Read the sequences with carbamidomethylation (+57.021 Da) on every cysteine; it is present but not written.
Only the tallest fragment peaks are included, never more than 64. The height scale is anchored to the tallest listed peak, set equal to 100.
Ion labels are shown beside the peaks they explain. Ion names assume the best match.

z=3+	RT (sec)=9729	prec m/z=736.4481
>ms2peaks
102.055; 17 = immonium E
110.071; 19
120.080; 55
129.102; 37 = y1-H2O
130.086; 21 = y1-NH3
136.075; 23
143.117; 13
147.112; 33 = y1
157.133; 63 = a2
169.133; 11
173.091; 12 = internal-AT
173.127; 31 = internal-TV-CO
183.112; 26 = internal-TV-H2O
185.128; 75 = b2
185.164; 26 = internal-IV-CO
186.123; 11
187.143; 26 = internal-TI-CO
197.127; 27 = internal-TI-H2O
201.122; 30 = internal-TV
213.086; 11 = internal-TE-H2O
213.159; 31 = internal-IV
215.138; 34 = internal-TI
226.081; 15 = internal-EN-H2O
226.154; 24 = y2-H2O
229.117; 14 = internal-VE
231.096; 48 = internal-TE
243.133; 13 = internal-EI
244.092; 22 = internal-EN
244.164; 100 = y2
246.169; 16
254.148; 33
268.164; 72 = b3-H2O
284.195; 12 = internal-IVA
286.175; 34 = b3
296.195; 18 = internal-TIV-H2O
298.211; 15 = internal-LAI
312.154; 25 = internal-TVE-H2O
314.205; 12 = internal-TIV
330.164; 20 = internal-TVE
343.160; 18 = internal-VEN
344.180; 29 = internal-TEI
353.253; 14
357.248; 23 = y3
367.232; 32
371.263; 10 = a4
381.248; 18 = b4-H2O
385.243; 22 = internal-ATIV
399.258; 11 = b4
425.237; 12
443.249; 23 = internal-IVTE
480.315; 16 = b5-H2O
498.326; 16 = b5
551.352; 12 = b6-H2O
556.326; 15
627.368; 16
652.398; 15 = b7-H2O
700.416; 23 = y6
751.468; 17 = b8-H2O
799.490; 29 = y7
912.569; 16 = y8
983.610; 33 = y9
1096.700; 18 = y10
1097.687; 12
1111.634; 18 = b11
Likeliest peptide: IATIVATVENVLAIVTEIIPK, almost certain
PTMs: none
Calculated monoisotopic mass: 2206.3188 Da
Error: +1.7 ppm
Cleavages seen: 12 of 20
Species: Brugia malayi
Precursor neutral mass: 2206.322 Da
Residues whose order the peaks leave open: I1-A2, A6-V11, T16-I18

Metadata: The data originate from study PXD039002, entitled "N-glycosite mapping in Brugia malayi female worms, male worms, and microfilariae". The sample was obtained from Brugia malayi. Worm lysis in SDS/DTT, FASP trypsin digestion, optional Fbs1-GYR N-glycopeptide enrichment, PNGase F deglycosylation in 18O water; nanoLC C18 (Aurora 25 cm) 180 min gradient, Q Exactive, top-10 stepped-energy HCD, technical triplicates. The sample was digested using trypsin. Fragmentation: HCD; instrument: Q Exactive.